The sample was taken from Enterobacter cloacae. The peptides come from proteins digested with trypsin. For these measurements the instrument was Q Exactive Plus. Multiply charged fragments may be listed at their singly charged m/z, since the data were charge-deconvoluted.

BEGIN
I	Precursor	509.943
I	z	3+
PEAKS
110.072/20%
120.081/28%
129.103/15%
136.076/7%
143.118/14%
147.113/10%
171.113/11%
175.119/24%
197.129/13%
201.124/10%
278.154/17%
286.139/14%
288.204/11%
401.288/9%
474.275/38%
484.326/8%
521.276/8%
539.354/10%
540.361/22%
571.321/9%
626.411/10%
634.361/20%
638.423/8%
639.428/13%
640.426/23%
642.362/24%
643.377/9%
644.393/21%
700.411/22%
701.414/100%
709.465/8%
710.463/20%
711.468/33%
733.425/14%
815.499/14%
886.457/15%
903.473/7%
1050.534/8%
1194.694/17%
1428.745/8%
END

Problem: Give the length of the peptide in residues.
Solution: Its length is 14 residues.

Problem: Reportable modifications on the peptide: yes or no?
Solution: No.

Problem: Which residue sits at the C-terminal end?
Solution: Residue: lysine (K).

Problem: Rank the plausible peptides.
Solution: VAGLHFFNPAPVMK (high, 99%)

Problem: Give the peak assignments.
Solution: 474.28: y4 | 120.08: imm F | 642.36: y6 | 110.07: imm H | 278.15: y2 | 886.46: b8 | 129.10: y1-H2O | 143.12: a2 | 171.11: b2 | 147.11: y1 | 1428.75: y13 | 1050.53: y9 | 903.47: y8

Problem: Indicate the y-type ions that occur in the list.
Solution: y1, y2, y4, y6, y8, y9 and y13.